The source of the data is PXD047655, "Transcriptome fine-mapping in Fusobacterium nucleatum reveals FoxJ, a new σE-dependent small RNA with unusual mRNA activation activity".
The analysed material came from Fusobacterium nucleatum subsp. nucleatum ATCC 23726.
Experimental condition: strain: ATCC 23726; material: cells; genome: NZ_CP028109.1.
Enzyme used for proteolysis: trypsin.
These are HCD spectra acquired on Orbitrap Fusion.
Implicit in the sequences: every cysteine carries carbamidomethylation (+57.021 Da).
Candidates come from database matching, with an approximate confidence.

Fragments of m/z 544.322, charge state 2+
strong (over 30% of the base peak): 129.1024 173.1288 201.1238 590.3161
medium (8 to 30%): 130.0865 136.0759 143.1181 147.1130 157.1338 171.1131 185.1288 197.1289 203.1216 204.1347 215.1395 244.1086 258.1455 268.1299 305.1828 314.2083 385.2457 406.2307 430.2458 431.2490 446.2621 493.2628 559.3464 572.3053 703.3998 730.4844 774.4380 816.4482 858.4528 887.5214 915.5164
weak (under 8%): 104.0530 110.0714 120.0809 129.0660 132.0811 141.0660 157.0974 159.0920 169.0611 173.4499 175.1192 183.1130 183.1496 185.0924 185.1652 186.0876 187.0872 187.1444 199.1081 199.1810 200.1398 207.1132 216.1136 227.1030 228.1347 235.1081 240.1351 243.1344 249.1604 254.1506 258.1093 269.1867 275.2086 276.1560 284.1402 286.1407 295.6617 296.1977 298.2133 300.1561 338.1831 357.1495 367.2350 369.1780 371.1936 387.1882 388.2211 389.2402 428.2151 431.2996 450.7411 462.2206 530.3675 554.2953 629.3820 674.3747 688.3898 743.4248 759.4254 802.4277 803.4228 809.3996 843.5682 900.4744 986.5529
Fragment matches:
- y1 +K, 147.1130
- y2 +G, 204.1347
- y3 +T, 305.1828
- y4 +T, 406.2307
- y5 +S, 493.2628
- y6 +P, 590.3161
- y6^2, 295.6617
- y7 +L, 703.3998
- y8 +A, 774.4380
- y9 +I, 887.5214
- b2 +SI, 201.1238
- b3 +I, 314.2083
- b4 +A, 385.2457
- y1-H2O, 129.1024
- y1-NH3, 130.0865
- y4-H2O, 388.2211
- y6-H2O, 572.3053
- b2-H2O, 183.1130
- b3-H2O, 296.1977
- b4-H2O, 367.2350
- a2, 173.1288
- int. PS-CO, 157.0974
- int. IA-CO, 157.1338
- int. PS, 185.0924
- int. IA, 185.1288
- int. PST-H2O, 268.1299
- int. PST, 286.1407
- int. IIA, 298.2133
- int. PSTT, 387.1882
Ranking:
- SIIALPSTTGK [secure, 99%]
Modifications: none; Chemical formula: C48H86N12O16; Share of listed intensity explained: 51%; Bonds covered: 9 of 10; Source protein: 4-hydroxybutyrate coenzyme A transferase (cat, D5RAM8); Protein positions: 354-364; Residues the ladder does not order: S1-I2